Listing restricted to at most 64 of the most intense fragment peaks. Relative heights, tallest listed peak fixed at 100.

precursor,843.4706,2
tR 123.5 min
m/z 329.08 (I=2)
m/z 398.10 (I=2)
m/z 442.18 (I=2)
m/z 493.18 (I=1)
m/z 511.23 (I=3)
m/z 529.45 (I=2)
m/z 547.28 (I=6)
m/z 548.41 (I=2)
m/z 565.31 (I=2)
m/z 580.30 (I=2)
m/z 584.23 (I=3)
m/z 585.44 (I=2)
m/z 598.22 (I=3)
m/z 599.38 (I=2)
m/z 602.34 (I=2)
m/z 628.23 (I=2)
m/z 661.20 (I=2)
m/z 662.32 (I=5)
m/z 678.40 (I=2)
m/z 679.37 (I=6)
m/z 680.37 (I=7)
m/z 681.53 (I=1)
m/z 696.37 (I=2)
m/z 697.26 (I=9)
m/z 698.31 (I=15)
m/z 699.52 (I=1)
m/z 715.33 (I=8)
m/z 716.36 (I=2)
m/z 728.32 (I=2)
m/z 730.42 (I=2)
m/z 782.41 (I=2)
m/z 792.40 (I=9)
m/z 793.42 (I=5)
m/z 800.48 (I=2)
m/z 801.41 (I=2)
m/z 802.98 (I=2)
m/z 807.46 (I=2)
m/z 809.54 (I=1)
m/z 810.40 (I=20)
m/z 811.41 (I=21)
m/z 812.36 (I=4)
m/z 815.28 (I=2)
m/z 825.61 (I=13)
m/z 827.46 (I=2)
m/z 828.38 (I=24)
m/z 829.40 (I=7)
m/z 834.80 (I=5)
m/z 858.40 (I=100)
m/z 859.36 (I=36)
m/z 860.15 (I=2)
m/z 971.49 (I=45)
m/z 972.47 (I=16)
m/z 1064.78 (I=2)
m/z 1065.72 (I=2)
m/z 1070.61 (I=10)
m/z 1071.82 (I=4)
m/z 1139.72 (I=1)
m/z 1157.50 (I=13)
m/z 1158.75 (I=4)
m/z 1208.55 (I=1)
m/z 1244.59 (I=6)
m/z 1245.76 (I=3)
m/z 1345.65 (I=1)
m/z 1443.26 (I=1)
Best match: ILNTSSVIPVDGLCVR (almost certain)
Explained intensity: 77%
Bond coverage: 8 of 15
Protein: Aspartate-semialdehyde dehydrogenase (asd, P0A9R0)
Position in protein: 252-267
Peaks accounted for: 858.40 is y8, 971.49 is y9, 859.36 is y8 M+1, 828.38 is b8, 811.41 is b8-NH3, 810.40 is b8-H2O, 972.47 is y9 M+1, 698.31 is b7-NH3, 1157.50 is y11, 1070.61 is y10, 697.26 is b7-H2O, 715.33 is b7, 829.40 is b8 M+1, 1244.59 is y12, 547.28 is y5, 662.32 is y6, 812.36 is b8-NH3 M+1, 511.23 is b5-H2O, 1245.76 is y12 M+1, 598.22 is b6-H2O, 730.42 is y14++, 800.48 is a8, 716.36 is b7 M+1, 548.41 is y5 M+1

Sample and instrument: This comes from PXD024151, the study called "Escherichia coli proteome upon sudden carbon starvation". Sampled organism(s): Escherichia coli. Conditions of this sample: material: cells. enzyme=trypsin. Fragmentation by CID; spectra measured on LTQ Orbitrap Elite. Fragment masses are of low resolution, good to about 0.5 m/z.